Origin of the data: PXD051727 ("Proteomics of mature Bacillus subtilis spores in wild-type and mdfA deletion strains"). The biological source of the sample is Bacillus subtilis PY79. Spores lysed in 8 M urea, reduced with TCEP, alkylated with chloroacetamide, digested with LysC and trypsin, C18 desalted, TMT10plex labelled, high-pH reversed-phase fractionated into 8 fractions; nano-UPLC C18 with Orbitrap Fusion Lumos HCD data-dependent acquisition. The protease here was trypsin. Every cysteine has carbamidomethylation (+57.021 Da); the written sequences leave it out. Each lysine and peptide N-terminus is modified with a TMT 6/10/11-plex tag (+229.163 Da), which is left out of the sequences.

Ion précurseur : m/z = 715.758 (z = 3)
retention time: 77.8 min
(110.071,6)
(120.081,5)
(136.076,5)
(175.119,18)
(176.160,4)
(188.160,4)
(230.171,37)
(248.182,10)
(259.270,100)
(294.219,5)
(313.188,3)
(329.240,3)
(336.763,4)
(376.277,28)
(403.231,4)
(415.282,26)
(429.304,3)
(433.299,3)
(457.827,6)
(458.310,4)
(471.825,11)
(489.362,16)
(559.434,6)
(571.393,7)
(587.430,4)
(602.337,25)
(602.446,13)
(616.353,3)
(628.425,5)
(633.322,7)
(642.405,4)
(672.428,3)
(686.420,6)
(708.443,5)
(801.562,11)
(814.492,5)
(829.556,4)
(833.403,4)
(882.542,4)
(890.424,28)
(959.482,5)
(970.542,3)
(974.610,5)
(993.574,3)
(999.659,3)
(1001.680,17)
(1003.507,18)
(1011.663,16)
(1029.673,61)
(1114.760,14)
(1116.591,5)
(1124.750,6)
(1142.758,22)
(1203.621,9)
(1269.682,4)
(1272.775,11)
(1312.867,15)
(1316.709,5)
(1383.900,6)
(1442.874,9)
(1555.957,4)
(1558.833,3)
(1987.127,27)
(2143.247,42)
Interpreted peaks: [(175.119, "y1"), (403.231, "y3"), (633.322, "y5"), (833.403, "y7"), (890.424, "y8"), (1003.507, "y9"), (1116.591, "y10"), (1203.621, "y11"), (1316.709, "y12"), (1558.833, "y14"), (587.430, "b1"), (294.219, "b1++"), (829.556, "b3"), (415.282, "b3++"), (471.825, "b4++"), (1029.673, "b5"), (1142.758, "b6"), (628.425, "b7++"), (1312.867, "b8"), (1383.900, "b9"), (1011.663, "b5-H2O"), (1124.750, "b6-H2O"), (559.434, "a1"), (801.562, "a3"), (1001.680, "a5"), (1114.760, "a6"), (230.171, "cleaved tag")]
Match: KIELSIIGAETELDR
Certainty: 99%
Modified residues: only the fixed ones
Elemental formula: C89[13C]8H167N21[15N]2O30
Calculated mass: 2144.2458 Da
Intensity explained: 48%
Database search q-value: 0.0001
Protein: Chemotaxis protein CheA (cheA, P29072)
Protein positions: 378-392
Residues the ladder does not order: I2-E3, T11-E12, L13-D14